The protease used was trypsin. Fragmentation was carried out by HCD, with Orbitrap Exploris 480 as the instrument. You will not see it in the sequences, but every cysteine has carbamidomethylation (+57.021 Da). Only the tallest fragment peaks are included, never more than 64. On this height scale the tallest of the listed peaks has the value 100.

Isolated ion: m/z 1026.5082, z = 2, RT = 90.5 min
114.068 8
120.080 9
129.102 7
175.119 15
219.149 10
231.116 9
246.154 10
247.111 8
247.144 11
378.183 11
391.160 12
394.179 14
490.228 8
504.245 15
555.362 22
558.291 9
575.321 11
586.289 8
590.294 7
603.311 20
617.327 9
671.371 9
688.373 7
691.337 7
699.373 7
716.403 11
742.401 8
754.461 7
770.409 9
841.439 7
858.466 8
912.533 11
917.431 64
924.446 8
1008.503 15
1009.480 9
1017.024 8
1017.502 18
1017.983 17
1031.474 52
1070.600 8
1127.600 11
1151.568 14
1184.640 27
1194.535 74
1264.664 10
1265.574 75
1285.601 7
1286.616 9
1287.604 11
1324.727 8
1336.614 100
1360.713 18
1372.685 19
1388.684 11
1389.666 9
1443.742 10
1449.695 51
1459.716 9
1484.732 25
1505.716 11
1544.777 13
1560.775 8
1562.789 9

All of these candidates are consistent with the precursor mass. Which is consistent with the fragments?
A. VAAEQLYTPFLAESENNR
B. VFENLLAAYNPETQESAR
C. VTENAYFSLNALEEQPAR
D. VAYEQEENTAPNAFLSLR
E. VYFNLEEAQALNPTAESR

Option B: VFENLLAAYNPETQESAR. Matched b and y ions per candidate: 1 for A, 16 for B, 2 for C, 1 for D and 2 for E.

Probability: 99%
Matched peaks: y1+ (175.119) | y2+ (246.154) | y5+ (590.294) | y6+ (691.337) | y8+ (917.431) | y9+ (1031.474) | y10+ (1194.535) | y11+ (1265.574) | y12+ (1336.614) | y13+ (1449.695) | y14+ (1562.789) | b2+ (247.144) | b4+ (490.228) | b5+ (603.311) | b6+ (716.403) | b8+ (858.466) | y14-H2O+ (1544.777) | b5-NH3+ (586.289) | b6-NH3+ (699.373) | b7-NH3+ (770.409) | b8-NH3+ (841.439) | a2+ (219.149) | a5+ (575.321) | prec-H2O++ (1017.502) | prec-NH3++ (1017.983) | int(FEN) (391.160) | int(FENL) (504.245) | imm. F (120.080)